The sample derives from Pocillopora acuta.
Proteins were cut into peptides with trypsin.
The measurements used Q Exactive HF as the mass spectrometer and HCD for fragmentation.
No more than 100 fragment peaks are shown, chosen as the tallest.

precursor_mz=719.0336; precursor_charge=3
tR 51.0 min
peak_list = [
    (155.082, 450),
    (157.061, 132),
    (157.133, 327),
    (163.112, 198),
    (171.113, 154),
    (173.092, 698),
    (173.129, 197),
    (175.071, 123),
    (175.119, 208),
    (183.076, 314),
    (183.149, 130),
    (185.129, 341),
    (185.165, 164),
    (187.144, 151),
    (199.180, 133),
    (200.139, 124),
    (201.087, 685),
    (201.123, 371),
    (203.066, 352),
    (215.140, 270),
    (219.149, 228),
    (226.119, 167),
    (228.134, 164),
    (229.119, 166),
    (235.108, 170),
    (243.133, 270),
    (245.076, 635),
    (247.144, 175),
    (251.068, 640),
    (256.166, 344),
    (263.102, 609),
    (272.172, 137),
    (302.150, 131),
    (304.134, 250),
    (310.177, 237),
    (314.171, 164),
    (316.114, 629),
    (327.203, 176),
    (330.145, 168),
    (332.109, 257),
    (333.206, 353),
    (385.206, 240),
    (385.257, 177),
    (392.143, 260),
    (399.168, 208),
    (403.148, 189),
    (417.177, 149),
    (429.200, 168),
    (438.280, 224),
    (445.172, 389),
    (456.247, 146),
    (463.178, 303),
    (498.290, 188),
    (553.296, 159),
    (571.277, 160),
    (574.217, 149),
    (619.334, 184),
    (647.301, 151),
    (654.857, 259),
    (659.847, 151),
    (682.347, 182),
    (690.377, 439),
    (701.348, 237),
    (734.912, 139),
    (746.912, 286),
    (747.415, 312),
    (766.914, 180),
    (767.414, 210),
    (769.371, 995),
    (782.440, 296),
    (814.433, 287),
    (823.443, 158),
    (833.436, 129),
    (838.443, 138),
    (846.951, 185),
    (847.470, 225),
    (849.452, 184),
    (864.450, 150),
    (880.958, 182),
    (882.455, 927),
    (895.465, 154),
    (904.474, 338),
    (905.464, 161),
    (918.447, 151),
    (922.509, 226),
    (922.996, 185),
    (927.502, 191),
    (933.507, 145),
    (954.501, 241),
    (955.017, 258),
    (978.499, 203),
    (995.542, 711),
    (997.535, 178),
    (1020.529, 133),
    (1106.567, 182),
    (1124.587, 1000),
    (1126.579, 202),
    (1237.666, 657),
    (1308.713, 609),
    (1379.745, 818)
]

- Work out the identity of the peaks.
  310.18 is y2+ +YK, 553.30 is y4+ +DK, 682.35 is y5+ +E, 769.37 is y6+ +S, 882.46 is y7+ +L, 995.54 is y8+ +L, 1124.59 is y9+ +E, 1237.67 is y10+ +L, 619.33 is y10++, 1308.71 is y11+ +A, 654.86 is y11++, 1379.75 is y12+ +A, 690.38 is y12++, 746.91 is y13++ +I, 782.44 is y14++ +A, 846.95 is y15++ +E, 904.47 is y16++ +D, 201.09 is b2+ +EA, 463.18 is b4+ +FD, 864.45 is y7-H2O+, 978.50 is y8-NH3+, 1106.57 is y9-H2O+, 838.44 is y15-NH3++, 895.47 is y16-H2O++, 183.08 is b2-H2O+, 330.15 is b3-H2O+, 445.17 is b4-H2O+, 574.22 is b5-H2O+, 173.09 is a2+, 157.13 is internal AI-CO, 173.13 is internal LS-CO, 185.13 is internal AI, 201.12 is internal LS, 215.14 is internal LE-CO, 235.11 is internal FD-CO, 243.13 is internal LE, 245.08 is internal DE, 256.17 is internal AIA, 263.10 is internal FD, 314.17 is internal EAI, 316.11 is internal DEA, 327.20 is internal AIAA, 332.11 is internal SED, 385.21 is internal EAIA, 392.14 is internal FDE, 429.20 is internal DEAI, 747.42 is y13++ 13C

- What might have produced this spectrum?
  1. EAFDEAIAALELLSEDKYK - almost certain, 99%